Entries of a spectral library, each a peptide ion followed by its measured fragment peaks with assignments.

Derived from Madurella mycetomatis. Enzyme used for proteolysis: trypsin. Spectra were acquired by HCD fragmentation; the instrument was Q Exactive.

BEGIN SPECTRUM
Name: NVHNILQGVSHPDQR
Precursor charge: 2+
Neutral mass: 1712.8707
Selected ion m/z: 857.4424
mass       Height (%) ion
================================
175.119    10         y1
186.123    8          a2
219.123    7
252.109    33         int. HN
281.249    5
286.152    13         y2-NH3
303.178    100        y2
306.146    5
316.139    10
333.166    27         b3-H2O
347.184    8
351.177    36         b3
365.194    14         int. HNI
379.171    7
437.226    8          a4
448.194    9          b4-NH3
465.221    38         b4
478.280    7          int. HNIL
498.232    13         y4-NH3
515.256    26         y4
578.307    17         b5
671.529    6
691.389    9          b6
739.349    22         y6
838.421    7          y7
895.438    33         y8
1006.477   18         y9-NH3
1023.505   17         y9
1136.579   40         y10
1249.661   26         y11
1324.637   9
1363.691   32
1411.701   7          b13
1586.453   8
END SPECTRUM
Confidence: 99%

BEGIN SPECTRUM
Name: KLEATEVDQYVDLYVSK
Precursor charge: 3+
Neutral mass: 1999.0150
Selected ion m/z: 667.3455
mass       Height (%) ion
================================
141.102    17
143.118    29
147.113    22         y1
169.097    23         int. VS-H2O
171.113    16
183.113    12
185.128    12
187.108    13         int. VS
201.123    28         int. EV-CO
215.103    32         int. VD
216.134    20         y2-H2O
229.118    32         int. EV
231.097    13         int. TE
234.145    100        y2
235.144    51         int. YV-CO
242.186    12         b2
244.089    30
247.075    15
249.160    18         int. LY-CO
263.139    18         int. YV
277.154    23         int. LY
280.111    14
284.125    18
286.138    28
308.107    17
328.187    42         int. VDL
333.214    55         y3
347.160    12
353.219    18         b3-H2O
359.030    30
362.134    15
371.229    24         b3
378.165    36         int. YVD
392.181    63         int. DLY
413.167    14
431.179    14         int. EATE
442.266    18         b4
463.256    26         int. LYVS
489.199    14
491.250    36         int. YVDL
496.276    42         y4
497.286    12
525.302    23         b5-H2O
543.315    22         b5
609.364    33         y5
610.360    15
654.344    27         b6-H2O
672.357    91         b6
678.323    25
724.389    90         y6
743.420    15
753.407    17
771.427    42         b7
815.377    40
823.455    60         y7
886.457    37         b8
887.449    17
903.475    15
986.519    23         y8
996.496    12         b9-H2O
1014.511   41         b9
1085.509   20
1232.589   12
1303.614   12
END SPECTRUM
Confidence: 99%